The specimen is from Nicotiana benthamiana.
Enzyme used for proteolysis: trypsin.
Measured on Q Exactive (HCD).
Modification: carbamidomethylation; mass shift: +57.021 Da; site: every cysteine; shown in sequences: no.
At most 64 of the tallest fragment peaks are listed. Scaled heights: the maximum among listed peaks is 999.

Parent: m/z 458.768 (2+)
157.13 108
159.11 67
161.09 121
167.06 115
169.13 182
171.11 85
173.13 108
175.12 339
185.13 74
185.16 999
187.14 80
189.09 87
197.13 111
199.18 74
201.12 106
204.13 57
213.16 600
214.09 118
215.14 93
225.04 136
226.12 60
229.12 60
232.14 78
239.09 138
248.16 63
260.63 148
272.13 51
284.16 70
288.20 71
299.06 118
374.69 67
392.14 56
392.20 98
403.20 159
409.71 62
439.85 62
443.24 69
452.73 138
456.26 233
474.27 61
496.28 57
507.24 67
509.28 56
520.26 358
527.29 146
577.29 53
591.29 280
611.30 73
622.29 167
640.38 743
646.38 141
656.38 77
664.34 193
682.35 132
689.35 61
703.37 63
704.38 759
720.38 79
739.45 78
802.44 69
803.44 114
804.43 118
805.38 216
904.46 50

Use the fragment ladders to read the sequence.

Since the precursor at m/z 458.768 has charge 2+, its neutral mass is 915.521 Da.

Series: y; read from: C-terminus; start: water plus a proton (19.018):
y1 175.12: +156.10 = R
y? 520.26: +345.14 = a gap that this step does not resolve
y? 591.29: +71.03 = A
y? 704.38: +113.09 = L/I
y? 803.44: +99.06 = V
The whole peptide (MH+) lies 113.09 above the last y ion, matching L/I

Putting the steps together: LVLA{345.14}R. This is not a full sequence. Mass does not tell L from I, so L stands for either.

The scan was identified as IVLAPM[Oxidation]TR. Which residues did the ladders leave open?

The gap of 345.14 is PM[Oxidation]T, calculated 345.136.
The whole peptide comes to 915.521 Da, against 915.521 measured.

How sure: 99%
Ion assignments:
m/z 185.16: a2
m/z 704.38: y6
m/z 640.38: y6-CH4SO
m/z 213.16: b2
m/z 520.26: y4
m/z 175.12: y1
m/z 591.29: y5
m/z 456.26: y4-CH4SO
m/z 260.63: y4++
m/z 527.29: y5-CH4SO
m/z 803.44: y7
m/z 739.45: y7-CH4SO